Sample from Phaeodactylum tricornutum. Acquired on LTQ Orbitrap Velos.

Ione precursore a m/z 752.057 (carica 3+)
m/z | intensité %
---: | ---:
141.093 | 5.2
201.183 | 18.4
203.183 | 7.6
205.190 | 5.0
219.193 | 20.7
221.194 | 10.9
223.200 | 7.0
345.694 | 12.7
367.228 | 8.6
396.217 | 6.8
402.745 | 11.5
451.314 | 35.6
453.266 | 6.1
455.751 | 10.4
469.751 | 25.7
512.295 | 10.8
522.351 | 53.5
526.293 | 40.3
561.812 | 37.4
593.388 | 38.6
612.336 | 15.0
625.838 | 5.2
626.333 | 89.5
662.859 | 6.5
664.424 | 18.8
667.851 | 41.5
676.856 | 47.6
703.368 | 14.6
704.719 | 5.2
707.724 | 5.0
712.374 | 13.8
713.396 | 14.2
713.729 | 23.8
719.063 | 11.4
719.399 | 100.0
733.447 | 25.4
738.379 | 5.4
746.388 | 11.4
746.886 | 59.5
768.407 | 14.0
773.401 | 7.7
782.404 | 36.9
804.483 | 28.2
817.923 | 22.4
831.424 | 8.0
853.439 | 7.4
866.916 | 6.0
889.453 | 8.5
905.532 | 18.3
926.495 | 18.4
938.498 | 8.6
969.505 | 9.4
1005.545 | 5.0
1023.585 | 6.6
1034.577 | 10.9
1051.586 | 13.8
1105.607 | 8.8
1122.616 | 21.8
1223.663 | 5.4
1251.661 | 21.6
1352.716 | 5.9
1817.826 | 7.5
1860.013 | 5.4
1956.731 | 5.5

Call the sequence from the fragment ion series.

In neutral form, the 3+ precursor at m/z 752.057 has a mass of 2253.149 Da.

The y series is read from the C-terminus and starts from water plus a proton (19.018):
y1 451.314: +432.296 = K(+304.21)
y2 522.351: +71.037 = A
y3 593.388: +71.037 = A
y4 664.424: +71.036 = A
y5 831.424: +167.000 = S(+79.97)
Delta (MH+ - last y): 1422.73 = a gap, left open

Series: b; read from: N-terminus; start: a proton (1.007):
b(n) 938.498: +937.491 = a gap, left open
b(n) 1051.586: +113.088 = L/I
b(n) 1122.616: +71.030 = A
b(n) 1251.661: +129.045 = E
b(n) 1352.716: +101.055 = T

From b 1352.716, y 831.424 and the neutral mass: 71.02 = A

What the steps support is [937.491]LAETAS[Phospho]AAAK[iTRAQ8plex]; they leave the rest open. Mass does not tell L from I, so L stands for either.

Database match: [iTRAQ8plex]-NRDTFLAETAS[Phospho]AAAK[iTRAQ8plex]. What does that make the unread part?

[iTRAQ8plex]-NRDTF accounts for the 937.491 gap (calc. 937.492).
Whole peptide: calculated 2253.162 Da, measured 2253.149.

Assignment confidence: 99%
Fragment ions: 345.694 (b3^2+), 367.228 (y5-H3PO4^2+), 396.217 (b4^2+), 402.745 (y6-H3PO4^2+), 451.314 (y1), 453.266 (y7-H3PO4^2+), 469.751 (b5^2+), 522.351 (y2), 526.293 (b6^2+), 561.812 (b7^2+), 593.388 (y3), 626.333 (b8^2+), 664.424 (y4), 667.851 (b9-H2O^2+), 676.856 (b9^2+), 703.368 (b10-H2O^2+), 712.374 (b10^2+), 719.399 (prec-H3PO4^3+), 733.447 (y5-H3PO4), 746.388 (prec-NH3^3+), 746.886 (b11-H3PO4^2+), 782.404 (b12-H3PO4^2+), 804.483 (y6-H3PO4), 817.923 (b13-H3PO4^2+), 831.424 (y5), 853.439 (b14-H3PO4^2+), 866.916 (b13^2+), 905.532 (y7-H3PO4), 938.498 (b5), 1023.585 (a6), 1051.586 (b6), 1122.616 (b7), 1223.663 (a8), 1251.661 (b8), 1352.716 (b9)